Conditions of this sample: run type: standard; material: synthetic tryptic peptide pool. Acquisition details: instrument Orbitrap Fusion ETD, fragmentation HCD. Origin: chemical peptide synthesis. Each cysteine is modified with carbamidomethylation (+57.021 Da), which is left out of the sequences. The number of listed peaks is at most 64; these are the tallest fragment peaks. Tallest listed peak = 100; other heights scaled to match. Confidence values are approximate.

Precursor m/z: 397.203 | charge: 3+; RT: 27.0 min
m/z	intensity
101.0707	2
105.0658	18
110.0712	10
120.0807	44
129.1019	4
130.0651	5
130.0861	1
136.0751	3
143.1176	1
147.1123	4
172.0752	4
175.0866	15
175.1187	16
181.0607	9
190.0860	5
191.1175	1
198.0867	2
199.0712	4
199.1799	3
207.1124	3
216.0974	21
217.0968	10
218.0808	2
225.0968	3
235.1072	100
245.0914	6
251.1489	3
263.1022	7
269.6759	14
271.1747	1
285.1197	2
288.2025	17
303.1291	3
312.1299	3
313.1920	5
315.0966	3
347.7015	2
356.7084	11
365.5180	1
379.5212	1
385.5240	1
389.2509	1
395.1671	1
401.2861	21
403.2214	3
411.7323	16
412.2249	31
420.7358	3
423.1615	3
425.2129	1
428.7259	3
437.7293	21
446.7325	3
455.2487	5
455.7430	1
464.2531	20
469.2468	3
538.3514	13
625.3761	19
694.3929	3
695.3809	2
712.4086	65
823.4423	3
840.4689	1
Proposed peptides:
1) DFSQSSHLLR [99%]
Modified residues: none; Theoretical neutral mass: 1188.5887 Da; Intensity explained: 76%; Bond coverage: 8 of 9; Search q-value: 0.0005; Precursor neutral mass: 1188.587 Da; Stretches of unproven order: D1-F2
Labelled peaks: Imm-Q 101.0707, Imm-H 110.0712, Imm-F 120.0807, y_1 175.1187, internal SQ-H2O 198.0867, internal SQ 216.0974, internal SH 225.0968, a_2 235.1072, b_2-H2O 245.0914, internal HL 251.1489, b_2 263.1022, y_4++ 269.6759, y_2-NH3 271.1747, internal SQS-H2O 285.1197, y_2 288.2025, internal SQS 303.1291, internal SSH 312.1299, y_5++ 313.1920, y_6-H2O++ 347.7015, y_6++ 356.7084, y_3 401.2861, y_7-H2O++ 411.7323, y_7-NH3++ 412.2249, y_7++ 420.7358, internal SSHL 425.2129, y_8-H2O++ 455.2487, y_8-NH3++ 455.7430, y_8++ 464.2531, y_5 625.3761, y_6-H2O 694.3929, y_6-NH3 695.3809, y_6 712.4086, y_7-NH3 823.4423, y_7 840.4689